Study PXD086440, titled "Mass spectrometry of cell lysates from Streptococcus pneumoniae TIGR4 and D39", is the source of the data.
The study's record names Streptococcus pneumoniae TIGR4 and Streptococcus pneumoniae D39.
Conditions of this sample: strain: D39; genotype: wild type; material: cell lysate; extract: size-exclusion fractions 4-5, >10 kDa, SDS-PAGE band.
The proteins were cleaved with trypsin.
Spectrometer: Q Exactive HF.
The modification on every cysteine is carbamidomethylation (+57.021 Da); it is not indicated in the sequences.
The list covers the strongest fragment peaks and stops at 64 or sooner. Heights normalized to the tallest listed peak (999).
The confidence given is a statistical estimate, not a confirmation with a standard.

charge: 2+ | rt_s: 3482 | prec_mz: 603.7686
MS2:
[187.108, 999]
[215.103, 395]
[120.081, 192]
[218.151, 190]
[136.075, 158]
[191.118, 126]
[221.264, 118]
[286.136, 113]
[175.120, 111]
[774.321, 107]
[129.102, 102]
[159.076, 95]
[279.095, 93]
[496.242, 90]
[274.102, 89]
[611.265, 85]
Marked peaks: immonium F (120.081); y1-H2O (129.102); immonium Y (136.075); a2 (187.108); b2 (215.103); y2 (218.151); int YD (279.095); b3 (286.136); y4 (496.242); y5 (611.265); y6 (774.321)
Likeliest peptide: DVAFYDYDAK, probability 0.99
Monoisotopic mass: 1205.5241 Da
Bond coverage: 6 of 9
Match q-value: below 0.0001
Protein's organism: Streptococcus pneumoniae
Measured neutral mass: 1205.523 Da